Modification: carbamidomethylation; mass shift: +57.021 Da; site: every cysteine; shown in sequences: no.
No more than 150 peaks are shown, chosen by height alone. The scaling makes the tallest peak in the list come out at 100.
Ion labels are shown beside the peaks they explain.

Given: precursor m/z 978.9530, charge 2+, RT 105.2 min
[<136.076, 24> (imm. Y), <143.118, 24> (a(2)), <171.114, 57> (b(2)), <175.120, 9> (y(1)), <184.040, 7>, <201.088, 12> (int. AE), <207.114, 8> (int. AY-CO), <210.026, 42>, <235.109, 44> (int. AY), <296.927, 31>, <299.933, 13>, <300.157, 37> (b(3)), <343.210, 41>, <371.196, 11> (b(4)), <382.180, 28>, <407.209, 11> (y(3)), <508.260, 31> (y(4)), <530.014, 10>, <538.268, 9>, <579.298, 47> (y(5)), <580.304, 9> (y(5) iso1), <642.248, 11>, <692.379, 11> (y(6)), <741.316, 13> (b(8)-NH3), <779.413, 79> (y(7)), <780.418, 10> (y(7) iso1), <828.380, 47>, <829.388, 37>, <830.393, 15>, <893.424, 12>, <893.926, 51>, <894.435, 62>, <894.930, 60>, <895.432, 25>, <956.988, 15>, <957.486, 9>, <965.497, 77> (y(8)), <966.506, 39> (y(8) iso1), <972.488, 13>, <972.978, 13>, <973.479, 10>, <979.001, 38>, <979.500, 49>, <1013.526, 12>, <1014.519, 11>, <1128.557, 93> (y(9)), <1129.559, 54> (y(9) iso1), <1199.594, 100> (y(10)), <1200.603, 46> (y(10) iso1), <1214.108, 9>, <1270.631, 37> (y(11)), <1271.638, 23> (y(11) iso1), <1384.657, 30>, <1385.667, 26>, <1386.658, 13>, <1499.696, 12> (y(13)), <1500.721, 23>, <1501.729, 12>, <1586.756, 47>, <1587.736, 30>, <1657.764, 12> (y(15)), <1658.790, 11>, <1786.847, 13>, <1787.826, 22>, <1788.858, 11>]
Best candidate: VAEASDNAAYWSIATTMR - 0.90
Modifications: none
Elemental formula: C84H129N23O29S
Calculated mass: 1955.9047 Da
Error: -6.8 ppm
Residues whose order the peaks leave open: V1-A2, D6-N7, T16-M17

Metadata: Peptides were produced with trypsin as the protease. The instrument was Q Exactive.